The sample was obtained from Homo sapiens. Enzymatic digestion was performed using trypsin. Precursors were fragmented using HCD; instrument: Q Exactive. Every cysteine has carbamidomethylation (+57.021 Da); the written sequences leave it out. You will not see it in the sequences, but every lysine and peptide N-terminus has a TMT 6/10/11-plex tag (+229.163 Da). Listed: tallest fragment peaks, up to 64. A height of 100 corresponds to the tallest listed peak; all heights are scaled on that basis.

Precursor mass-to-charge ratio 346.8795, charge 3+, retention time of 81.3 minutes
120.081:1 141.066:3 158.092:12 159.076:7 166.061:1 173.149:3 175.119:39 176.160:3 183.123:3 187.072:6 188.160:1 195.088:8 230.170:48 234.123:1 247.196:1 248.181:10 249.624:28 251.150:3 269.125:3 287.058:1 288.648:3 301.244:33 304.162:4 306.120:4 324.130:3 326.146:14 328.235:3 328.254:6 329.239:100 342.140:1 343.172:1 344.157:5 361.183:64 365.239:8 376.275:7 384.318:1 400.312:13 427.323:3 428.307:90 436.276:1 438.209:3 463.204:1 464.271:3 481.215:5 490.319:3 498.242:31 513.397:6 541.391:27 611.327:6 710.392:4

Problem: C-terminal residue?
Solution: Arginine (R).

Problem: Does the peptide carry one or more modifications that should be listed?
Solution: No.

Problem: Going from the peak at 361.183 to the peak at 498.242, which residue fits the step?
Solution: The separation is 137.059, consistent with histidine (H) at residue mass 137.059.

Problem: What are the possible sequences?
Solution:
- VVLHGER: 0.99

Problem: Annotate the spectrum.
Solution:
| m/z | ion |
|---|---|
| 175.119 | y1 |
| 304.162 | y2 |
| 361.183 | y3 |
| 498.242 | y4 |
| 249.624 | y4++ |
| 611.327 | y5 |
| 710.392 | y6 |
| 329.239 | b1 |
| 428.307 | b2 |
| 541.391 | b3 |
| 158.092 | y1-NH3 |
| 343.172 | y3-H2O |
| 344.157 | y3-NH3 |
| 481.215 | y4-NH3 |
| 301.244 | a1 |
| 400.312 | a2 |
| 513.397 | a3 |
| 159.076 | int. GE-CO |
| 187.072 | int. GE |
| 195.088 | int. HG |
| 251.150 | int. LH |
| 306.120 | int. HGE-H2O |
| 324.130 | int. HGE |
| 230.170 | cleaved tag |

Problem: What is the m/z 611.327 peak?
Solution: The signal at m/z 611.327 corresponds to y5, namely the last 5 residues (LHGER), charge 1+.

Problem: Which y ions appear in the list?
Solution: y1, y2, y3, y4, y5 and y6.

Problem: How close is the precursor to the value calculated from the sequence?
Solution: Calculated m/z 346.8801 implies an error of -1.7 ppm.

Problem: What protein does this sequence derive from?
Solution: Deoxyribonuclease-1-like 1 (DNASE1L1, P49184), residues 229 to 235.